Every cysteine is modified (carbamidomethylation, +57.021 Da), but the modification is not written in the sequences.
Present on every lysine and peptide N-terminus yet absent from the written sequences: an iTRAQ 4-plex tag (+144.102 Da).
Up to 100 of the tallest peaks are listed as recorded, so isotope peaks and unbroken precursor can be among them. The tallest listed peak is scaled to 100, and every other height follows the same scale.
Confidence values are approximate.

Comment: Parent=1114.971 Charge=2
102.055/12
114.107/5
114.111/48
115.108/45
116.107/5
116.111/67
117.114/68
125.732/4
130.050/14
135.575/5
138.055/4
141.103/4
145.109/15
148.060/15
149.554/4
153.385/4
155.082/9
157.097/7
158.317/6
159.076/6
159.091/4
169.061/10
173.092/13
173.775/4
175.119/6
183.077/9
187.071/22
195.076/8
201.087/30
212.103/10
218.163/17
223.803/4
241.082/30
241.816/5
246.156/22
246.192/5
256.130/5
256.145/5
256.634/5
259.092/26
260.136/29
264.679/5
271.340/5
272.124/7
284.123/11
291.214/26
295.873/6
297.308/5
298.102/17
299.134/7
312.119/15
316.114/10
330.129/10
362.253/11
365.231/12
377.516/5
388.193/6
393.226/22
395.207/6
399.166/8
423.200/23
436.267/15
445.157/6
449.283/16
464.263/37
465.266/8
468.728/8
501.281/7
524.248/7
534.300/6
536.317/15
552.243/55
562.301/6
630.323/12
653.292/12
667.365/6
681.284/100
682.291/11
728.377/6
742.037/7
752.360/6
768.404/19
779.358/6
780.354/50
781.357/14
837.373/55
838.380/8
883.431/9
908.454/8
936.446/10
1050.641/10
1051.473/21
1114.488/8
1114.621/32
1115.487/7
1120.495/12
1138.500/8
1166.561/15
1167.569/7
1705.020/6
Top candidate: DYEEVGVDSVEAEAEEGEE
Match probability: 0.99
Modifications: only the fixed ones; Calculated monoisotopic mass: 2227.9250 Da; Bond coverage: 10 of 18; Observed mass: 2227.927 Da; Order not shown by the fragments: V10-E18
Fragment matches: 102.055 = imm. E, 114.107 = reporter ion, 114.111 = reporter ion, 115.108 = reporter ion, 116.107 = reporter ion, 116.111 = reporter ion, 117.114 = reporter ion, 130.050 = y1-18, 145.109 = tag ion, 148.060 = y1, 259.092 = y2-18, 260.136 = b1, 272.124 = int(GVD), 312.119 = int(EAE-18), 316.114 = y3-18, 330.129 = int(EAE), 395.207 = a2, 423.200 = b2, 445.157 = y4-18, 524.248 = a3, 552.243 = b3, 653.292 = a4, 681.284 = b4, 682.291 = b4 M+1, 752.360 = a5, 780.354 = b5, 781.357 = b5 M+1, 837.373 = b6, 838.380 = b6 M+1, 908.454 = a7, 936.446 = b7, 1051.473 = b8, 1120.495 = b9-18, 1138.500 = b9

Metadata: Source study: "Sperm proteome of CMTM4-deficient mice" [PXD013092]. The sample was obtained from Mus musculus. Experimental condition: material: sperm; itraq mix: Cmtm4 knockout and wild type. Peptides were produced with trypsin as the protease. The instrument used was Q Exactive.